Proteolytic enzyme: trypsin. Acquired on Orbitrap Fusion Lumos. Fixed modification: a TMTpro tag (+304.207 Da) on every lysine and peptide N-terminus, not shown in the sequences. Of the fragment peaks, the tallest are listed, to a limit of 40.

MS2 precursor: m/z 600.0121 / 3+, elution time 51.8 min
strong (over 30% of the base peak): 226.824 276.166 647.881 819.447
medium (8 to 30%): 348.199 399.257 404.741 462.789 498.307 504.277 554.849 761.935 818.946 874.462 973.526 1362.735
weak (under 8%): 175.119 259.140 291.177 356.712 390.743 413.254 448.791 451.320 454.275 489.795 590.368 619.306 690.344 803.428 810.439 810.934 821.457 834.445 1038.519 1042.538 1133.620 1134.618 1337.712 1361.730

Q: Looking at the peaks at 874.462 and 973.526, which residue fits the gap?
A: The residue matching the gap of 99.064 is valine (V), residue mass 99.068.

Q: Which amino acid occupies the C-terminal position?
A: R = arginine.

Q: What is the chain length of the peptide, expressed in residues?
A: 13 residues in total.

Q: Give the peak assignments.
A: 175.119 (y1), 276.166 (y2), 504.277 (y4), 619.306 (y5), 690.344 (y6), 803.428 (y7), 874.462 (y8), 973.526 (y9), 1337.712 (y12), 356.712 (b3++), 413.254 (b4++), 462.789 (b5++), 498.307 (b6++), 554.849 (b7++), 590.368 (b8++), 647.881 (b9++), 761.935 (b11++), 259.140 (y2-NH3), 291.177 (b2-NH3++), 348.199 (b3-NH3++), 404.741 (b4-NH3++), 454.275 (b5-NH3++), 489.795 (b6-NH3++)

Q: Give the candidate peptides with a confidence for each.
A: RHNIVAIADIDTR
Probability correct: 99%

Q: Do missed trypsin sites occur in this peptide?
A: After R1; 1 in total.

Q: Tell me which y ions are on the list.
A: y1, y2, y4, y5, y6, y7, y8, y9 and y12.